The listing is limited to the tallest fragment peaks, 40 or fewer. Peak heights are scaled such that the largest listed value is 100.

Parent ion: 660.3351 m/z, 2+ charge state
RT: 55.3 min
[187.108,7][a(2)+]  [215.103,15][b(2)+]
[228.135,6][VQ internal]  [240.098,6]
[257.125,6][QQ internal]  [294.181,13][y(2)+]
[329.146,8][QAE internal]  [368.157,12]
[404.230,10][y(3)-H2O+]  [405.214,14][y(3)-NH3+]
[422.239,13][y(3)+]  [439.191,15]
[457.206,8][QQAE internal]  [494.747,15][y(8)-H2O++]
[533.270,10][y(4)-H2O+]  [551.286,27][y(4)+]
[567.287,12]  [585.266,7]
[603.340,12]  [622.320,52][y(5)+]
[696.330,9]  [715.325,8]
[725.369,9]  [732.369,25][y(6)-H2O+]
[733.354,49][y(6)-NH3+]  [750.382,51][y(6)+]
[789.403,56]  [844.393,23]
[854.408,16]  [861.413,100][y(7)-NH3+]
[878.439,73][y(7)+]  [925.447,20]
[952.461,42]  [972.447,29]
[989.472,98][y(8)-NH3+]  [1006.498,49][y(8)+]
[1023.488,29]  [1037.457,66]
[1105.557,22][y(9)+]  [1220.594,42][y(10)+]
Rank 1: VDVQQQAEQFK, 0.99
Mods: none; Formula: C57H90N16O20; Mass error: +3.0 ppm; Matched intensity: 66%; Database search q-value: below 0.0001; Taxon: Toxoplasma gondii; Stretches of unproven order: F10-K11

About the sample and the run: Species listed for the study: Homo sapiens and Toxoplasma gondii RH. Conditions of this sample: strain: RH AP2XII-1 mAID / AP2XI-2 mAID; material: infected human foreskin fibroblast cells; genotype: AP2XII-1 and AP2XI-2 conditional double knockdown (auxin-inducible degron); treatment: indole-3-acetic acid (AP2 depletion); time: 48 h; medium: DMEM with 10% fetal bovine serum. Cleavage enzyme: trypsin. The instrument in this experiment was Q Exactive HF.